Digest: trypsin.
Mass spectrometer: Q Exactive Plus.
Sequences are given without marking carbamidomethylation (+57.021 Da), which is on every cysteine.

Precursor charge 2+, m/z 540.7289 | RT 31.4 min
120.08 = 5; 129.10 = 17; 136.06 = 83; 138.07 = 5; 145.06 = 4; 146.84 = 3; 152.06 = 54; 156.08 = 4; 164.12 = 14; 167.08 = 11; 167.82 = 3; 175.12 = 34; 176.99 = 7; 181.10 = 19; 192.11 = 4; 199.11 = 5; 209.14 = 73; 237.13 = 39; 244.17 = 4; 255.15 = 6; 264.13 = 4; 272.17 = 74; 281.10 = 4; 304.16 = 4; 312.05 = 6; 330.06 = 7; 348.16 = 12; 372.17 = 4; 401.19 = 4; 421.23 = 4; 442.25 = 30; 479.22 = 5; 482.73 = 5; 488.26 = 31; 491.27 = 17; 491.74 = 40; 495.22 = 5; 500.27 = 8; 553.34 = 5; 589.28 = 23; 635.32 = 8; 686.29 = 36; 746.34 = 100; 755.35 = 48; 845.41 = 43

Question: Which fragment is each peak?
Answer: 175.12 is y1 +R, 272.17 is y2 +P, 237.13 is b2 +HV, 495.22 is b4 +EE, 255.15 is y2-NH3, 488.26 is y4-H3PO4, 746.34 is y6-H3PO4, 845.41 is y7-H3PO4, 348.16 is b3-H2O, 209.14 is a2, 491.74 is precursor-H3PO4^2, 120.08 is Imm-F

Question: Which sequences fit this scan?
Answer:
1) HVEEFS[Phospho]PR | near certain, 99%

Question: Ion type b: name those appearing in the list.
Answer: b2 and b4.

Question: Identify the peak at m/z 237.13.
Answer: The peak at m/z 237.13 is assigned to b2, which represents the first 2 residues (HV), charge 1+.

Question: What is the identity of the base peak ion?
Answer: Peak at m/z 746.34, assigned y6-H3PO4: the last 6 residues (EEFSPR), charge 1+ after loss of phosphoric acid.

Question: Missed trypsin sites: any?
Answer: No, none.